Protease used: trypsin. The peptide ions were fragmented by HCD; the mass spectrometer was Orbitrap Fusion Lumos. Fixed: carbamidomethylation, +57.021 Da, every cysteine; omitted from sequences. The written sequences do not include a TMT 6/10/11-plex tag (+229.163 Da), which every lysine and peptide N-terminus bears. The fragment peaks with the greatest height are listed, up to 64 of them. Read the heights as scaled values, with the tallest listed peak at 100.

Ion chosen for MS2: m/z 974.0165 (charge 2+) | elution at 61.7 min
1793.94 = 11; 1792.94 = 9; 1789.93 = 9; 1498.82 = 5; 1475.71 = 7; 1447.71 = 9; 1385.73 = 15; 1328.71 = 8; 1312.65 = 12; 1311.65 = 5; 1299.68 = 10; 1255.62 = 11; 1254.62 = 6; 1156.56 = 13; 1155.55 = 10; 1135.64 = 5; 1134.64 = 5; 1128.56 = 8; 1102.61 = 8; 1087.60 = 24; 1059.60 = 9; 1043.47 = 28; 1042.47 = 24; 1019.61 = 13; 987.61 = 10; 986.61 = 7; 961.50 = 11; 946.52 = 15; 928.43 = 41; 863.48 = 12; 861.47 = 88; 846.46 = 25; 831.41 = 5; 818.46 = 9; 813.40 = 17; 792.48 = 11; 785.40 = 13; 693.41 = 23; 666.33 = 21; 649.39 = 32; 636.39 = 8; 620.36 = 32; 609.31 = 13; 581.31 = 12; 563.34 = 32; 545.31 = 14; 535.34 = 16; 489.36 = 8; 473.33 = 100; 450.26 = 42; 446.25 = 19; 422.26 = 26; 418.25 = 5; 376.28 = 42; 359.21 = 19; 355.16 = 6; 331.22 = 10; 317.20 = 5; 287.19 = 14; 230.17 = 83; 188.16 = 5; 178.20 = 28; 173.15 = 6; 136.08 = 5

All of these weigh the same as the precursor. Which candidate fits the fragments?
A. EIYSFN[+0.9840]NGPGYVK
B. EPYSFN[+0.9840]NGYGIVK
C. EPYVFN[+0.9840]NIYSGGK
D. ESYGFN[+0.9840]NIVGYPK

Select D (ESYGFN[+0.9840]NIVGYPK). b and y ion matches: 5 for A, 3 for B, 3 for C and 17 for D.

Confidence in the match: high
Fragment ions: 136.08 immonium Y, 230.17 whole tag, 331.22 a1, 359.21 b1, 376.28 y1, 418.25 a2, 446.25 b2, 473.33 y2, 581.31 a3, 609.31 b3, 636.39 y3, 666.33 b4, 693.41 y4, 785.40 a5, 792.48 y5, 813.40 b5, 928.43 b6, 1019.61 y7, 1042.47 b7, 1043.47 b7+i, 1134.64 y8, 1135.64 y8+i, 1155.55 b8, 1156.56 b8+i, 1254.62 b9, 1311.65 b10